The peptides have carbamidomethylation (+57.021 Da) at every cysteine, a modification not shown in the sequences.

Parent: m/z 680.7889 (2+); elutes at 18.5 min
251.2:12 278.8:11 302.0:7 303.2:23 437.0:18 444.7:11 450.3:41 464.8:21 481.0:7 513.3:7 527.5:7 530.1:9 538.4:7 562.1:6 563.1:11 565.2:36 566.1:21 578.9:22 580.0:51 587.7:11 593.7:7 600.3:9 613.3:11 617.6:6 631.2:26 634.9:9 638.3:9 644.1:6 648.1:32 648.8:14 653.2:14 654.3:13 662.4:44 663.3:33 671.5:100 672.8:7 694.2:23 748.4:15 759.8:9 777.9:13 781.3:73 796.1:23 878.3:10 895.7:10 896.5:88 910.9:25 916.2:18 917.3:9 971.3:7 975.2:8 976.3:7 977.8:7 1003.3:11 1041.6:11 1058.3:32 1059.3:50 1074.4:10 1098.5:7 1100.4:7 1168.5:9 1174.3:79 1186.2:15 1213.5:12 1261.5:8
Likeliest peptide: VSDYDSEDFQR, firm, 99%
Modified residues: none
Error: +3.9 ppm
Share of listed intensity explained: 57%
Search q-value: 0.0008
Species: Trichococcus patagoniensis
Precursor neutral mass: 1359.563 Da
Order not fixed by the main ion series: none
Marked peaks:
precursor-H2O++ 671.5
y7 896.5
y9 1174.3
y6 781.3
b5 580.0
y8 1059.3
y3 450.3
y4 565.2
b9 1058.3
y10++ 631.2
b7 796.1
y5 694.2
y2 303.2
a4 437.0
b10 1186.2
y9++ 587.7
y8++ 530.1
b10-H2O 1168.5
y10 1261.5
b3 302.0
b5-H2O 562.1

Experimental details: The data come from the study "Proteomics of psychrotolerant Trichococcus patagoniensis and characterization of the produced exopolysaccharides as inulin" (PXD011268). Biological source: Trichococcus patagoniensis. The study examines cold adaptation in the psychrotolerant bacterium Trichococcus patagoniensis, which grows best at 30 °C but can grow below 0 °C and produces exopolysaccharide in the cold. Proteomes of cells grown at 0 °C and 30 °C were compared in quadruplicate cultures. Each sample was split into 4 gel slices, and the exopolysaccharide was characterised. Recorded for this sample: strain: DSM 18806T; material: cells; treatment: growth at 0 °C; extract: French press lysate, in-gel tryptic digest; fraction: gel slice a. Digestion of the proteins employed trypsin. Peptides were fragmented with CID and the spectra were recorded on LTQ Orbitrap. Fragment masses are of low resolution, good to about 0.5 m/z.